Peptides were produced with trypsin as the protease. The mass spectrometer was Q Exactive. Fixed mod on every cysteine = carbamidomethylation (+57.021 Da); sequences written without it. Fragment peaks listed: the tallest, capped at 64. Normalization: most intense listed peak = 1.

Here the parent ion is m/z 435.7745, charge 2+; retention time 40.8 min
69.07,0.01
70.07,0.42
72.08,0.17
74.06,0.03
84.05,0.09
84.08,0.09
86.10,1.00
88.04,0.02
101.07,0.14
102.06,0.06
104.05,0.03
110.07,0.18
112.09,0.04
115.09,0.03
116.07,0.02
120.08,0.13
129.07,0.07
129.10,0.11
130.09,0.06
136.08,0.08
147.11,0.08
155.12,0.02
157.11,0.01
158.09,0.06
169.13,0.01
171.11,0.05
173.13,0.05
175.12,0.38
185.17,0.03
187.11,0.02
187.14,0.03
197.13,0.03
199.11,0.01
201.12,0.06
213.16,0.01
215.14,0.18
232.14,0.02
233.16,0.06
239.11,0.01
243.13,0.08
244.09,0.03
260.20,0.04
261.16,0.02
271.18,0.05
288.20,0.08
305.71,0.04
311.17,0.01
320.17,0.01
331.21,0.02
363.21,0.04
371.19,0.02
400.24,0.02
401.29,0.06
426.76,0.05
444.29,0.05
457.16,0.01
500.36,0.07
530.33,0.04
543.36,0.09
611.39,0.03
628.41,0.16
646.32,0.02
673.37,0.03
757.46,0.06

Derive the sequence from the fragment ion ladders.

The neutral mass is 869.534 Da for the 2+ precursor at m/z 435.7745.

y series, read from the C-terminus, beginning at water plus a proton (19.018):
y1 175.12: +156.10 = R
y2 288.20: +113.08 = L/I
y3 401.29: +113.09 = L/I
y4 500.36: +99.07 = V
y5 628.41: +128.05 = Q
y6 757.46: +129.05 = E
The gap from the last y ion to the whole peptide (MH+) is 113.08, which corresponds to L/I

b-ion series, N-terminus onward, starting at 1.007 (a proton):
b2 243.13: +242.12 = possibly E + L/I, or K + N
b3 371.19: +128.06 = Q

Match = LEQVLLR, mass (calc.) = 869.533 Da. Caveat: nothing in these steps tells L from I.

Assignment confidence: almost certain
Ions assigned:
m/z 72.08: imm V
m/z 84.05: imm E-H2O
m/z 86.10: imm L/I
m/z 101.07: imm Q
m/z 102.06: imm E
m/z 112.09: imm R-NH3
m/z 157.11: y1-H2O
m/z 158.09: y1-NH3
m/z 175.12: y1
m/z 185.17: internal VL-CO
m/z 213.16: internal VL
m/z 215.14: a2
m/z 243.13: b2
m/z 271.18: y2-NH3
m/z 288.20: y2
m/z 371.19: b3
m/z 401.29: y3
m/z 500.36: y4
m/z 611.39: y5-NH3
m/z 628.41: y5
m/z 757.46: y6